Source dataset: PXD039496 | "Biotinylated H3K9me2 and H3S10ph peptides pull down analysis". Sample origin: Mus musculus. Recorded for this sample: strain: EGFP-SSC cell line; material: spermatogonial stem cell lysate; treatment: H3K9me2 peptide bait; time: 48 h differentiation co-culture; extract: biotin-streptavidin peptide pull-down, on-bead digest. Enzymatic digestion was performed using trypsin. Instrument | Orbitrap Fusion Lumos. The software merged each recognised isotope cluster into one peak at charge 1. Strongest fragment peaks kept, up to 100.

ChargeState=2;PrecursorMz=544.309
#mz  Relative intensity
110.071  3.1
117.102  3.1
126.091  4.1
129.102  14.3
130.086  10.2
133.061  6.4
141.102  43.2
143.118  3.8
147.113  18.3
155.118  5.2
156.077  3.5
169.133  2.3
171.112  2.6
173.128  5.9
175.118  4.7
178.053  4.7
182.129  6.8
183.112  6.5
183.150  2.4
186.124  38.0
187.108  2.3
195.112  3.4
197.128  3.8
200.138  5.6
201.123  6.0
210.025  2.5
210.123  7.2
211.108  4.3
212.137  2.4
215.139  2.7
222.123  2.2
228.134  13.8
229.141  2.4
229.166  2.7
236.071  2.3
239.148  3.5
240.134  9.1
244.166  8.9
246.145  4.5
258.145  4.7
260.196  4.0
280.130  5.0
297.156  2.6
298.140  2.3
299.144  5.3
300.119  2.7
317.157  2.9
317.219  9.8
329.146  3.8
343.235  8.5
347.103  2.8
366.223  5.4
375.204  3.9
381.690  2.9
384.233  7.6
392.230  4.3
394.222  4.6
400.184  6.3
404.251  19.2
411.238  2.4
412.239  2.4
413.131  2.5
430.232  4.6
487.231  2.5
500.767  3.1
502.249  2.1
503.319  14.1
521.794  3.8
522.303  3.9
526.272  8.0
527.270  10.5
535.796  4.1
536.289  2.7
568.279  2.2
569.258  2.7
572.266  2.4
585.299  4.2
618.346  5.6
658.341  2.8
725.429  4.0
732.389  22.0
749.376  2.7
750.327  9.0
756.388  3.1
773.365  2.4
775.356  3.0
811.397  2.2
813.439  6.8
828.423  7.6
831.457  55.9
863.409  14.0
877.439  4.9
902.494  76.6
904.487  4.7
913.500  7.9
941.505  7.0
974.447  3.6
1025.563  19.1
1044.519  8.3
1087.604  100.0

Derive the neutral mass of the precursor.
By the relation M = (m/z − 1.00728) × 2, M is 1086.603 Da.

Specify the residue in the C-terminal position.
Lysine, symbol K.

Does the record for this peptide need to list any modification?
Yes, this peptide has carbamidomethylation on the N-terminus.

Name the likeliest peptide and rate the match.
1) [+57.0215]-KAVNDVSGLK (85%)

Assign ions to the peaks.
y1-H2O at 129.102, y1-NH3 at 130.086, y1 at 147.113, b1 at 186.124, a2 at 229.166, b2-H2O at 239.148, b2-NH3 at 240.134, internal SGL at 258.145, y2 at 260.196, y3 at 317.219, internal VND at 329.146, internal AVND at 400.184, y4 at 404.251, y5 at 503.319, precursor-NH3++ at 535.796, b5 at 585.299, y6 at 618.346, y7 at 732.389, b8-NH3 at 811.397, y8-H2O at 813.439, b8 at 828.423, y8 at 831.457, y9 at 902.494, b9 at 941.505, precursor at 1087.604

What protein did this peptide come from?
Probable rRNA-processing protein EBP2 (Ebna1bp2, Q9D903), residues 45 to 54.

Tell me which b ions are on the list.
b1, b5, b8 and b9.

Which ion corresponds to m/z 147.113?
Peak m/z 147.113 -> y1: the last residue (K), charge 1+.